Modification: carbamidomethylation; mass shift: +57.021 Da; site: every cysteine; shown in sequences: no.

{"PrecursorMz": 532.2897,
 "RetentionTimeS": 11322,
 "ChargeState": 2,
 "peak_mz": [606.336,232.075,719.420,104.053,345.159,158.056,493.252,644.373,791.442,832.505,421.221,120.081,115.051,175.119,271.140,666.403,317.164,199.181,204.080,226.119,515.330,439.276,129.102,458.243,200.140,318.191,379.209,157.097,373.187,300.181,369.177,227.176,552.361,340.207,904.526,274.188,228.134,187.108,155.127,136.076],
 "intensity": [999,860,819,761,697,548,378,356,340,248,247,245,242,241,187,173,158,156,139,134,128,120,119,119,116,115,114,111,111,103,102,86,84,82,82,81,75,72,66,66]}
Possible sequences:
#1 [Carbamyl]-GMLILNGFR (confidence 99%)
PTMs: carbamylation on the N-terminus
Calculated monoisotopic mass: 1062.5644 Da
Precursor error: +0.4 ppm
Cleavages seen: 6 of 8
Protein's organism: Homo sapiens
Neutral mass: 1062.565 Da
Peak identities: y1 175.119 | y3 379.209 | y4 493.252 | y5 606.336 | y6 719.420 | y7 832.505 | b2 232.075 | b3 345.159 | b4 458.243 | a2 204.080 | a3 317.164 | internal-LI-CO 199.181 | internal-LN-CO 200.140 | internal-LI 227.176 | internal-LN 228.134 | imm M 104.053 | imm F 120.081

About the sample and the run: Sample species: Homo sapiens. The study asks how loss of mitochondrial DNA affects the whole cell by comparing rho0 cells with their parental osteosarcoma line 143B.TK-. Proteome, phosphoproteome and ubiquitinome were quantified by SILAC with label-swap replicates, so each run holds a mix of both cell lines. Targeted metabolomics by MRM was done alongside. Sample conditions: material: cells; strain: 143B.TK- and its rho0 derivative (mixed); method: SILAC labelling, Q Exactive; silac mix: rho0 cells versus parental 143B.TK- cells. The enzyme used for digestion was trypsin. Acquired with HCD fragmentation.